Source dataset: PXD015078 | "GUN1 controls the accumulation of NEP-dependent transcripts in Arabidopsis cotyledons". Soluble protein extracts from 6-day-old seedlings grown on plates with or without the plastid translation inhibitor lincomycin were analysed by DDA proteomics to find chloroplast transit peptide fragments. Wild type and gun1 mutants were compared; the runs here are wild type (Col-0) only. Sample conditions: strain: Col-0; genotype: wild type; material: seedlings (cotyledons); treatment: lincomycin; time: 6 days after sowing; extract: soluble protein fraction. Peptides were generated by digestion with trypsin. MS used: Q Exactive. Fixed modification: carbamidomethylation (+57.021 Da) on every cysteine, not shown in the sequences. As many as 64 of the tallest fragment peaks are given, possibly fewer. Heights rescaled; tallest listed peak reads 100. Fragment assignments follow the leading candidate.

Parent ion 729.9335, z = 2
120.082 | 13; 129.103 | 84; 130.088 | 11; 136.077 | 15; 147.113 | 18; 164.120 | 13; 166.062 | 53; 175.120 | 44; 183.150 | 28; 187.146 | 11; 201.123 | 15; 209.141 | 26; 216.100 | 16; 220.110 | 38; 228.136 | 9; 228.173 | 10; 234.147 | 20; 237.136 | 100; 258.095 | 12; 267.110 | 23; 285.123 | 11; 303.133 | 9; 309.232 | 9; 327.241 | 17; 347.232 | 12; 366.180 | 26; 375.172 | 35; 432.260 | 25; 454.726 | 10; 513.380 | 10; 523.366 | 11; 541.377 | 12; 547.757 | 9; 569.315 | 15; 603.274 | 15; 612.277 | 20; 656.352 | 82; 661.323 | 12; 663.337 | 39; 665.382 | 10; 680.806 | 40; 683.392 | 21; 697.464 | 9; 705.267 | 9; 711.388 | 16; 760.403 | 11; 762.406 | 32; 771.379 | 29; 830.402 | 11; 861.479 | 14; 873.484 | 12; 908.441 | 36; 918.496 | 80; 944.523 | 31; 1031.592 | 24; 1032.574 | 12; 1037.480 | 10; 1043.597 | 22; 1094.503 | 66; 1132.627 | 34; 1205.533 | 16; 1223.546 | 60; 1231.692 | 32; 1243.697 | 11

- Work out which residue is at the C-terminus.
  It is lysine (K).

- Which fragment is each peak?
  {"y1": 147.113, "y2": 234.147, "y3": 347.232, "y7": 663.337, "y8": 762.406, "y9": 861.479, "y10": 918.496, "y11": 1031.592, "y12": 1132.627, "y13": 1231.692, "b2": 228.173, "b3": 327.241, "b5": 541.377, "b7": 697.464, "y1-H2O": 129.103, "y1-NH3": 130.088, "b3-H2O": 309.232, "b5-H2O": 523.366, "a5": 513.380}

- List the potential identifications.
  KVVTIGVVGGSDLSK
P(correct): 0.99

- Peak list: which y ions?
  y1, y2, y3, y7, y8, y9, y10, y11, y12 and y13.

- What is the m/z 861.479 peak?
  m/z 861.479, ion y9, the last 9 residues (VVGGSDLSK), charge 1+.

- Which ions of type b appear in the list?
  b2, b3, b5 and b7.

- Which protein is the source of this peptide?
  Phosphomannomutase (PMM, O80840), residues 38 to 52 (not unique: other genes encoding it, 1).